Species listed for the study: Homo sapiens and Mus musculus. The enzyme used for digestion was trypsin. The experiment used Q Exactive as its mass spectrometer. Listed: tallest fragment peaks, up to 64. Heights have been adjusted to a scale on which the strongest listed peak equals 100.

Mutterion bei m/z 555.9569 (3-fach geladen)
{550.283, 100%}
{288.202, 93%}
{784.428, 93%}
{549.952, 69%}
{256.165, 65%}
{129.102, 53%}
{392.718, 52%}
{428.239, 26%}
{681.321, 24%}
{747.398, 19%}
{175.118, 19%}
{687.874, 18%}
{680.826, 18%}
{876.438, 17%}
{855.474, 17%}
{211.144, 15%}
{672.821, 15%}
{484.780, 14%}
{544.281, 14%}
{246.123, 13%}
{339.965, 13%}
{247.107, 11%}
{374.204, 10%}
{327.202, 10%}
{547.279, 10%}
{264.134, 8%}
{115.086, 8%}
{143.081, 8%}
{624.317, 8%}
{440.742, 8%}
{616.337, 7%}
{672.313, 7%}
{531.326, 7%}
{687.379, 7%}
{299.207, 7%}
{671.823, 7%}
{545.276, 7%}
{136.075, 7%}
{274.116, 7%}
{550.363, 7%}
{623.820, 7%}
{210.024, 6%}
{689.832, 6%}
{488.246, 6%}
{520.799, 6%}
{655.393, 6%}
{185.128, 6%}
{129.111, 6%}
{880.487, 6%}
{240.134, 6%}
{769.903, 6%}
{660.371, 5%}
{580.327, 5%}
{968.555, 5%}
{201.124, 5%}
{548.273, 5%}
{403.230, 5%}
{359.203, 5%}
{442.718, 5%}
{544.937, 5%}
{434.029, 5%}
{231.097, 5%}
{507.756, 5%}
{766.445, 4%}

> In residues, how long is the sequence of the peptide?
Peptide length = 13 residues.

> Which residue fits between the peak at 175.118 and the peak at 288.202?
Gap of 113.084 observed, consistent with residue mass 113.084 for leucine or isoleucine (L/I).

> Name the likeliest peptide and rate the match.
* QYKNQKESEKDLR (confidence 99%)

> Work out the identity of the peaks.
550.283: p-NH3+++
288.202: y2+
549.952: p-H2O+++
681.321: b11-NH3++
747.398: y6+
175.118: y1+
687.874: y11++
680.826: b11-H2O++
876.438: y7+
374.204: y6++
264.134: a2+
624.317: y10++ 13C
531.326: y4+
136.075: immonium Y
274.116: b2-H2O+
623.820: y10++
689.832: b11++
660.371: y5+
403.230: y3+
Likely co-fragmented peptide: AALAPAKESPR/2 at m/z 555.82, with b2+ 143.081, b3+ 256.165, b4+ 327.202, y3+ 359.203, y4+ 488.246, y5+ 616.337, y6+ 687.379, y7+ 784.428, y9+ 968.555